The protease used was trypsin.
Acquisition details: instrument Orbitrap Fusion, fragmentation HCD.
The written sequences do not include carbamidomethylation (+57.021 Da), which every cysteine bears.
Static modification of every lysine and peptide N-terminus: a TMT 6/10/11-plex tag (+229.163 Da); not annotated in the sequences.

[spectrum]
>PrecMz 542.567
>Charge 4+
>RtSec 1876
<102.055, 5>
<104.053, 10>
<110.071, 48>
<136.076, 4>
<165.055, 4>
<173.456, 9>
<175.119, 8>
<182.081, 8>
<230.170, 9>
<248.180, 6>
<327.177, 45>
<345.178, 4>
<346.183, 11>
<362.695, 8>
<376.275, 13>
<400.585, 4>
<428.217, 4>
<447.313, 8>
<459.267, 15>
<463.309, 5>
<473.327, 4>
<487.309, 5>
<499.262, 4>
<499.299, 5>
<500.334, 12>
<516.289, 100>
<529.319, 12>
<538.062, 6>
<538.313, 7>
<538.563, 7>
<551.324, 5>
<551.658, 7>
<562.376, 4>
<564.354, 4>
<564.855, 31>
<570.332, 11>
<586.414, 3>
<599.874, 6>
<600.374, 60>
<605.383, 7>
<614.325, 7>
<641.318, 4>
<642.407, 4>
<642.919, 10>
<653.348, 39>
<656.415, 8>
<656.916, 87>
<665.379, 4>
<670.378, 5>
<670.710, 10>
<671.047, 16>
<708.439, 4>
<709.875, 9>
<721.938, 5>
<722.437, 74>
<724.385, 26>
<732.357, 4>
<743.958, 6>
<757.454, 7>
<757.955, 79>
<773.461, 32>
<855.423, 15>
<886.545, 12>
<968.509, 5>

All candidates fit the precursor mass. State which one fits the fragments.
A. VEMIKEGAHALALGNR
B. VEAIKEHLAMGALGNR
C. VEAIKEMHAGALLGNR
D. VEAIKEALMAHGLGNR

Best fit: D

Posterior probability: 99%
Assignments: 102.06 imm. E, 104.05 imm. M, 110.07 imm. H, 175.12 y1, 230.17 cleaved tag, 327.18 y6(2+), 346.18 y3, 362.70 y7(2+), 428.22 y8(2+), 459.27 y4, 487.31 internal-KE, 499.26 y5-NH3, 500.33 b5(2+), 516.29 y5, 529.32 b3, 538.06 precursor-H2O(4+), 538.31 precursor-NH3(4+), 538.56 precursor-NH3(4+) M+1, 551.32 b11(3+), 551.66 b11(3+) M+1, 564.86 b6(2+), 570.33 b12(3+), 600.37 b7(2+), 642.41 b4, 653.35 y6, 656.92 b8(2+), 722.44 b9(2+), 724.39 y7, 757.96 b10(2+), 855.42 y8, 968.51 y9